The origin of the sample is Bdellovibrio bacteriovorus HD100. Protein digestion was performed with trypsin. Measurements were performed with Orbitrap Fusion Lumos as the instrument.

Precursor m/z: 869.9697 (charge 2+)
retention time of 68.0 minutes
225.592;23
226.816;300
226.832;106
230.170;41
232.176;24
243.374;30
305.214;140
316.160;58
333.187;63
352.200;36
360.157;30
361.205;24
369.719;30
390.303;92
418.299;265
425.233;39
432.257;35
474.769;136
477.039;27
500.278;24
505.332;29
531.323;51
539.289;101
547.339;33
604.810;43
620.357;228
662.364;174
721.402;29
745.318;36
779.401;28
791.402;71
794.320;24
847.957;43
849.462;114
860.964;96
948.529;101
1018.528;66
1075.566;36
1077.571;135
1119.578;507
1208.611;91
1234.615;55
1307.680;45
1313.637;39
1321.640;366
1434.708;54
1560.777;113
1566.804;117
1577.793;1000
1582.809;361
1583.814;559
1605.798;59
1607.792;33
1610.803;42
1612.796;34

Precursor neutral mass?
Subtract 1.00728 from the m/z and multiply the result by 2: 1737.925 Da.

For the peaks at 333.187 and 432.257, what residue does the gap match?
A residue mass of 99.068, that of valine (V), matches the observed gap of 99.070.

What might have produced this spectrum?
[TMTpro]-LSDTQVEMVVSAR
Confidence in the match: near certain, 99%

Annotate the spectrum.
y3 = 333.187, y4 = 432.257, y5 = 531.323, y6 = 662.364, y7 = 791.402, y9 = 1018.528, y10 = 1119.578, y11 = 1234.615, y12 = 1321.640, b1 = 418.299, b2 = 505.332, b3 = 620.357, b4 = 721.402, b5 = 849.462, b6 = 948.529, b7 = 1077.571, b8 = 1208.611, b9 = 1307.680, y3-NH3 = 316.160, a1 = 390.303, precursor-H2O(2+) = 860.964, internal VEM = 360.157, tag ion = 305.214

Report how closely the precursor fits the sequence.
The calculated m/z is 869.9701, so the error is -0.4 ppm.

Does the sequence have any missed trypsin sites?
None.

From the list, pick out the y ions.
y3, y4, y5, y6, y7, y9, y10, y11 and y12.